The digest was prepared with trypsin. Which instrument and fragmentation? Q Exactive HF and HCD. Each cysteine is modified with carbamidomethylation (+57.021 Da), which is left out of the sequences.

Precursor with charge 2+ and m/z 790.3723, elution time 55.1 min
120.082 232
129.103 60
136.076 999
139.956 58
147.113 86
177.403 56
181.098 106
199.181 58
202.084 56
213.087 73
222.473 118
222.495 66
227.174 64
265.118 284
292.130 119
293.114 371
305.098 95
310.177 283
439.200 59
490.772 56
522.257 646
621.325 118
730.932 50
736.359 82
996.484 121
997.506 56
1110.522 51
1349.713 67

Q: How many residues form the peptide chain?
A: Residue count: 12.

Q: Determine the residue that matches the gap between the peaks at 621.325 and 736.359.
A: Measured gap 115.034 versus residue mass 115.027: a match to aspartate (D).

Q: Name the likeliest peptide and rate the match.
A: YEYQFIDVPDYK
Assignment confidence: 0.99
Lower-ranked matches: -

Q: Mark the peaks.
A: y1 +K = 147.113, y2 +Y = 310.177, y4 +PD = 522.257, y5 +V = 621.325, y6 +D = 736.359, b2 +YE = 293.114, y1-H2O = 129.103, a2 = 265.118, PD internal = 213.087, YQ internal = 292.130, YQF internal = 439.200, immonium F = 120.082, immonium Y = 136.076

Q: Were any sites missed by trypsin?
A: No missed cleavages.